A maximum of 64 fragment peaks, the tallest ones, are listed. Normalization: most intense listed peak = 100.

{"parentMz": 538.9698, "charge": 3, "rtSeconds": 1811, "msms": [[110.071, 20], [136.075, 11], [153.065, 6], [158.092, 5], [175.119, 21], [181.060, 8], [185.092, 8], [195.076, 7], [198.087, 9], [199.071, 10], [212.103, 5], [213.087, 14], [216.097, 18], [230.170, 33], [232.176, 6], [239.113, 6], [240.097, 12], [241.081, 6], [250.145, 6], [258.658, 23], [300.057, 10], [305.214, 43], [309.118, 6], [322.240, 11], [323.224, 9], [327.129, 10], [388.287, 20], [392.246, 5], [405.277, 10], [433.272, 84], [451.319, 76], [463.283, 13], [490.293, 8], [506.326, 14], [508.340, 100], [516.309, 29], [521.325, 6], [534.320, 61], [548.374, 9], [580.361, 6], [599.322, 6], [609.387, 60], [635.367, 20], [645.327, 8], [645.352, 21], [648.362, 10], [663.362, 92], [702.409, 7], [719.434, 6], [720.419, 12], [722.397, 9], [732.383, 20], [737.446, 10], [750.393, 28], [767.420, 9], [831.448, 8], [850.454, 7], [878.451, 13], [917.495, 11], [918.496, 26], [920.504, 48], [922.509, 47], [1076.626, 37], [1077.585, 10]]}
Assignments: {"y1": 451.319, "y2": 508.340, "y3": 609.387, "y4": 737.446, "b1": 433.272, "b2": 534.320, "b3": 663.362, "b4": 750.393, "b5": 878.451, "y4-H2O": 719.434, "y4-NH3": 720.419, "b2-H2O": 516.309, "b3-H2O": 645.352, "b4-H2O": 732.383, "a1": 405.277, "a2": 506.326, "a3": 635.367, "a4": 722.397, "a5": 850.454, "internal-SQ-H2O": 198.087, "internal-SQ": 216.097, "whole tag": 305.214}
Sequence: [+304.2071]-QTESQQTGK[+304.2071]
Estimated confidence: 0.99
Mods: a TMTpro tag on the N-terminus and a TMTpro tag on K9
Formula: C55[13C]14H117N15[15N]4O24
Precursor error: +0.4 ppm
Share of listed intensity explained: 57%
Bonds covered: 8 of 8
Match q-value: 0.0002
Observed mass: 1613.888 Da

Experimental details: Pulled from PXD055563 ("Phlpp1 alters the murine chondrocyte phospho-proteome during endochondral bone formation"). Taxonomy: Mus musculus. The sample: material: chondrocytes; extract: total protein (unenriched); fraction: 11. Digestion enzyme: trypsin. Measured on Orbitrap Fusion Lumos.